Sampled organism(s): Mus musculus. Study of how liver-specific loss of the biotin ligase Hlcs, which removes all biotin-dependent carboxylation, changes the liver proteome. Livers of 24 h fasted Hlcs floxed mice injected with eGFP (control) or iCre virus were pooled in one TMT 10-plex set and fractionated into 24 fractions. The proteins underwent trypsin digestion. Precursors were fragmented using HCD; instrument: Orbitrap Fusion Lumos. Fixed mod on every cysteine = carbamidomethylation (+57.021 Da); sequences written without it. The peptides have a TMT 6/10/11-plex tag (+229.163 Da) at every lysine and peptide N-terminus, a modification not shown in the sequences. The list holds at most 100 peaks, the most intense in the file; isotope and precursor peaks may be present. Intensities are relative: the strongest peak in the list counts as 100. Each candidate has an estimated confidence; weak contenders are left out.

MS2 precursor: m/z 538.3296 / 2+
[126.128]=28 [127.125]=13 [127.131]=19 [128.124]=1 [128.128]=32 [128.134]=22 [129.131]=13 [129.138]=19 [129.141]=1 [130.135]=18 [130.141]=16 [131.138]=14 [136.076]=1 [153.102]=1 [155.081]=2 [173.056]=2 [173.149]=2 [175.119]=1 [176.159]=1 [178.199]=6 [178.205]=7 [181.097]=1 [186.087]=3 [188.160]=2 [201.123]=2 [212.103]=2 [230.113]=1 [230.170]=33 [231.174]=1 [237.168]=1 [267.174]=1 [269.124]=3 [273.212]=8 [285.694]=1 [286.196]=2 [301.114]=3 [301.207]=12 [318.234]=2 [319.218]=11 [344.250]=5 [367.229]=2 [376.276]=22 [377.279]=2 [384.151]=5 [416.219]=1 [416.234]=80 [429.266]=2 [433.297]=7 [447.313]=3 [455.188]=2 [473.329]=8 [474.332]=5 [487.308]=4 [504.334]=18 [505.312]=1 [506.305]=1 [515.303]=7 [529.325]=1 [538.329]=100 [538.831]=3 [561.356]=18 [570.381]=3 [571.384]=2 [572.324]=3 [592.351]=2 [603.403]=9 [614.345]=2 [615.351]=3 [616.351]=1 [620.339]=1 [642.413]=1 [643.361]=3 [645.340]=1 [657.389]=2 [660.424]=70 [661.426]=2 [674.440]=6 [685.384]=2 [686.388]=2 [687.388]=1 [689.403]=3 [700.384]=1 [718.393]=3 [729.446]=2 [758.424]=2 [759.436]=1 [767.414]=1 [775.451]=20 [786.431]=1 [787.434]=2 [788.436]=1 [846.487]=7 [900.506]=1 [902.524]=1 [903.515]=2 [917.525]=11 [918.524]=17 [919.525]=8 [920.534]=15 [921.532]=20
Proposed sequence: AN[+0.9840]VGAGK (almost certain, 99%)
Formula: C41[13C]8H84N10[15N]2O14; Theoretical neutral mass: 1074.6439 Da; Share of listed intensity explained: 73%; Bonds covered: 6 of 6; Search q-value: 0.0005; Source protein: Small ribosomal subunit protein eS24 (Rps24, P62849); Precursor neutral mass: 1074.645 Da
Peaks accounted for: tag reporter = 126.128 | tag reporter = 127.125 | tag reporter = 127.131 | tag reporter = 128.124 | tag reporter = 128.128 | tag reporter = 128.134 | tag reporter = 129.131 | tag reporter = 129.138 | tag reporter = 129.141 | tag reporter = 130.135 | tag reporter = 130.141 | tag reporter = 131.138 | int(GAG) = 186.087 | whole tag = 230.170 | whole tag isotope = 231.174 | a1+ = 273.212 | b1+ = 301.207 | y1+ = 376.276 | y1+ isotope = 377.279 | b2+ = 416.234 | y2+ = 433.297 | a3+ = 487.308 | y3+ = 504.334 | b3+ = 515.303 | precursor-H2O++ = 529.325 | precursor++ = 538.329 | precursor++ isotope = 538.831 | y4+ = 561.356 | b4+ = 572.324 | b5+ = 643.361 | y5+ = 660.424 | y5+ isotope = 661.426 | b6+ = 700.384 | y6-NH3+ = 758.424 | y6+ = 775.451